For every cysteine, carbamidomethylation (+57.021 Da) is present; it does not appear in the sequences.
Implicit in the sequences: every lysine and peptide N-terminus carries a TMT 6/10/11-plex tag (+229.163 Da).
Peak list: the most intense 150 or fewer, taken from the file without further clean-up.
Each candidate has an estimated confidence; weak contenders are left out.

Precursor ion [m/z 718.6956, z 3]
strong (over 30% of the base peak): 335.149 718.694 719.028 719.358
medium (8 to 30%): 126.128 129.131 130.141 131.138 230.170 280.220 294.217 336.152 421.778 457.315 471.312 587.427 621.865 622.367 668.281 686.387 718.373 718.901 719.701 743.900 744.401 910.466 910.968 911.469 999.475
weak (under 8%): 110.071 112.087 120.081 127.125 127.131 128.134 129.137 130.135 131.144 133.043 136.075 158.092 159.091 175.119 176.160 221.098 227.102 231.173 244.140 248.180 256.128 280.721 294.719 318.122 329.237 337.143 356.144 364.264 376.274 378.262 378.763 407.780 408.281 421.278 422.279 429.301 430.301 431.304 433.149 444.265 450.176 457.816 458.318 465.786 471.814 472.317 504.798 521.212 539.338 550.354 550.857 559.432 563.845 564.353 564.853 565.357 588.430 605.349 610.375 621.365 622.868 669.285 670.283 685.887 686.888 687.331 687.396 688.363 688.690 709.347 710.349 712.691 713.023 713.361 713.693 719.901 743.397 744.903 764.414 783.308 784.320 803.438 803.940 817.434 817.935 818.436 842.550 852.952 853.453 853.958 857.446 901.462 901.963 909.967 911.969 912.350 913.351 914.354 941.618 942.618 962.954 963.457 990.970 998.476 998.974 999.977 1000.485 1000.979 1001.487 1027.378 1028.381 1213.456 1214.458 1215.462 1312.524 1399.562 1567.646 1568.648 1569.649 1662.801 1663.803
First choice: KPASVWDEDFADCR (prob. 0.99)
Chemical formula: C89[13C]8H146N22[15N]2O29S
Intensity explained: 81%
Backbone bonds with an ion: 12 of 13
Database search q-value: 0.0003
Source protein: SPOR domain-containing protein (DQK91_03100, A0A6P1ZKP9)
Residues: 32-45
Species: Oceanidesulfovibrio marinus
Matched peaks:
m/z 719.028: precursor+++ M+1
m/z 718.694: precursor+++
m/z 335.149: y2+
m/z 719.358: precursor+++ M+2
m/z 130.141: reporter ion
m/z 743.900: b9++
m/z 910.466: b12++
m/z 131.138: reporter ion
m/z 621.865: b7++
m/z 910.968: b12++ M+1
m/z 744.401: b9++ M+1
m/z 471.312: b5++
m/z 129.131: reporter ion
m/z 686.387: b8++
m/z 421.778: b4++
m/z 668.281: y5+
m/z 230.170: cleaved tag
m/z 294.217: b1++
m/z 622.367: b7++ M+1
m/z 911.469: b12++ M+2
m/z 126.128: reporter ion
m/z 587.427: b1+
m/z 336.152: y2+ M+1
m/z 127.125: reporter ion
m/z 175.119: y1+
m/z 471.814: b5++ M+1
m/z 686.888: b8++ M+1
m/z 912.350: y7+
m/z 130.135: reporter ion
m/z 744.903: b9++ M+2
m/z 564.353: b6++
m/z 128.134: reporter ion
m/z 1027.378: y8+
m/z 422.279: b4++ M+1
m/z 1213.456: y9+
m/z 159.091: W immonium
m/z 817.434: b10++
m/z 378.262: b3++
m/z 318.122: y2-NH3+
m/z 669.285: y5+ M+1
m/z 713.023: precursor-H2O+++ M+1
m/z 712.691: precursor-H2O+++
m/z 120.081: F immonium
m/z 1567.646: y13+
m/z 564.853: b6++ M+1
m/z 941.618: b5+
m/z 817.935: b10++ M+1
m/z 622.868: b7++ M+2
m/z 1214.458: y9+ M+1
m/z 783.308: y6+
m/z 852.952: b11++
m/z 1028.381: y8+ M+1
m/z 713.361: precursor-H2O+++ M+2
m/z 588.430: b1+ M+1
m/z 1568.648: y13+ M+1
m/z 913.351: y7+ M+1
m/z 911.969: b12++ M+3
m/z 294.719: b1++ M+1
m/z 158.092: y1-NH3+
m/z 521.212: y4+
m/z 853.453: b11++ M+1
m/z 842.550: b4+
m/z 559.432: a1+
m/z 450.176: y3+
m/z 687.396: b8++ M+2
m/z 818.436: b10++ M+2
m/z 378.763: b3++ M+1
m/z 901.462: b12-H2O++
m/z 472.317: b5++ M+2
m/z 133.043: C(cam) immonium
m/z 129.137: reporter ion
m/z 713.693: precursor-H2O+++ M+3
m/z 901.963: b12-H2O++ M+1
m/z 853.958: b11++ M+2
m/z 433.149: y3-NH3+
m/z 127.131: reporter ion
m/z 1312.524: y10+
m/z 1399.562: y11+
m/z 565.357: b6++ M+2
m/z 1215.462: y9+ M+2
m/z 131.144: reporter ion
m/z 914.354: y7+ M+2
m/z 112.087: R-NH3 immonium
m/z 1569.649: y13+ M+2
m/z 942.618: b5+ M+1
m/z 670.283: y5+ M+2
m/z 231.173: cleaved tag M+1
m/z 256.128: int(PAS)

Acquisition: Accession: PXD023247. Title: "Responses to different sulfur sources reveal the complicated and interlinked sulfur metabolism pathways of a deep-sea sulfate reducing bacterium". The sample was prepared from Oceanidesulfovibrio marinus. The sample: run type: fraction series; strain: CS1; material: cells. Proteins were proteolysed with trypsin. The measurements used Q Exactive Plus as the mass spectrometer and HCD for fragmentation.